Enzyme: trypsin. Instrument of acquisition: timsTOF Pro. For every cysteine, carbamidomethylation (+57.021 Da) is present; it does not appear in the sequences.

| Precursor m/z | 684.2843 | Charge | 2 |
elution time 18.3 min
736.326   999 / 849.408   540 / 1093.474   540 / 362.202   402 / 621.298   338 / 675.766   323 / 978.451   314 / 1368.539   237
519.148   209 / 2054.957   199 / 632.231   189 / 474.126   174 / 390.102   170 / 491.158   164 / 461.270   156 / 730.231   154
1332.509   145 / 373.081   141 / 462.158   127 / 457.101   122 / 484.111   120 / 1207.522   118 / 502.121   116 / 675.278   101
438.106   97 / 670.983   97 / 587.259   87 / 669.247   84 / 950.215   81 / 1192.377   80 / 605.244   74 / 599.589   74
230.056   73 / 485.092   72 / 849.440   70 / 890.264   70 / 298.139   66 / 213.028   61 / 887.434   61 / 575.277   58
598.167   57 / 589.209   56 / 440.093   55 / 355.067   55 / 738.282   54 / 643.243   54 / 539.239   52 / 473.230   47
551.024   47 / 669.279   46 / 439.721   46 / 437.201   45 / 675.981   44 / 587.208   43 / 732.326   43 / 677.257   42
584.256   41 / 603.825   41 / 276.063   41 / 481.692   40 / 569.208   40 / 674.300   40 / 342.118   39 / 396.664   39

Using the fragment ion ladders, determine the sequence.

The precursor's neutral mass is 1366.554 Da, given m/z 684.2843 and charge 2+.

Series: y; read from: C-terminus; start: water plus a proton (19.018):
y ion 362.202: +343.184 = a gap of unknown composition
y ion 461.270: +99.068 = V
y ion 621.298: +160.028 = C(+57.02)
y ion 736.326: +115.028 = D
y ion 849.408: +113.082 = L/I
y ion 978.451: +129.043 = E
y ion 1093.474: +115.023 = D
y ion 1207.522: +114.048 = N
Spacing between the final y ion and MH+: 160.04 = C(+57.02)

With a proton (1.007) as the starting point, the b ladder from the N-terminus reads:
b ion 390.102: +389.095 = a gap of unknown composition
b ion 519.148: +129.046 = E
b ion 632.231: +113.083 = L/I

From these steps alone: CNDELDCV(343.184 Da). L is written for L/I.

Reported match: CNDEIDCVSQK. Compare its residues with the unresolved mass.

343.184 = SQK (calculated 343.186)
The peptide's calculated mass is 1366.549 Da.

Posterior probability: 99%
Matched peaks: 276.06 [internal DC], 362.20 [y3], 373.08 [b3-NH3], 390.10 [b3], 461.27 [y4], 502.12 [b4-NH3], 519.15 [b4], 621.30 [y5], 632.23 [b5], 675.28 [precursor-H2O++], 675.77 [precursor-NH3++], 730.23 [b6-NH3], 736.33 [y6], 849.41 [y7], 890.26 [b7-NH3], 978.45 [y8], 1093.47 [y9], 1207.52 [y10]